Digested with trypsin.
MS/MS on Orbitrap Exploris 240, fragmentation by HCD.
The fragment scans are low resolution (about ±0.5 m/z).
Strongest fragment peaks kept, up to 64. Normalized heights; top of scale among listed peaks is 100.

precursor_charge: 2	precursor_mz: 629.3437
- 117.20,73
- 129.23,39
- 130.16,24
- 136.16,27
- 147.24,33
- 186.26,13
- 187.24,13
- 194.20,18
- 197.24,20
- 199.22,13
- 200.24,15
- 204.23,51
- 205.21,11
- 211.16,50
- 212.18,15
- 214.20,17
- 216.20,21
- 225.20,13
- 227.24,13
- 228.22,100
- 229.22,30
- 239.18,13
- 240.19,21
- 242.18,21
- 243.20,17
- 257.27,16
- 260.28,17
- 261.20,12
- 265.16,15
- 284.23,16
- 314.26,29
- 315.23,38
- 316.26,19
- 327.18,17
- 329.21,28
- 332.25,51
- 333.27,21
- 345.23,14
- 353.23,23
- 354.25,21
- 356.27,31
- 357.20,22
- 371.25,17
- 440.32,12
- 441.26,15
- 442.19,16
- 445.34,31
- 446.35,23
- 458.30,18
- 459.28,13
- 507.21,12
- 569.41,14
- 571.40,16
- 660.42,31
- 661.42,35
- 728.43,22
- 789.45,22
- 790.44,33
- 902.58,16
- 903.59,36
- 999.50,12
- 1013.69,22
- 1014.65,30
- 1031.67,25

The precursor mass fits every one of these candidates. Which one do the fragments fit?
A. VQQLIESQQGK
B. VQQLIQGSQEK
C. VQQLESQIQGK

Select C (VQQLESQIQGK).

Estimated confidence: very high, 99%
Peak annotations:
- 129.23: y_1-H2O
- 147.24: y_1
- 186.26: y_2-H2O
- 200.24: a_2
- 204.23: y_2
- 211.16: b_2-NH3
- 228.22: b_2
- 314.26: y_3-H2O
- 315.23: y_3-NH3
- 332.25: y_3
- 356.27: b_3
- 441.26: a_4
- 445.34: y_4
- 660.42: y_6
- 789.45: y_7
- 902.58: y_8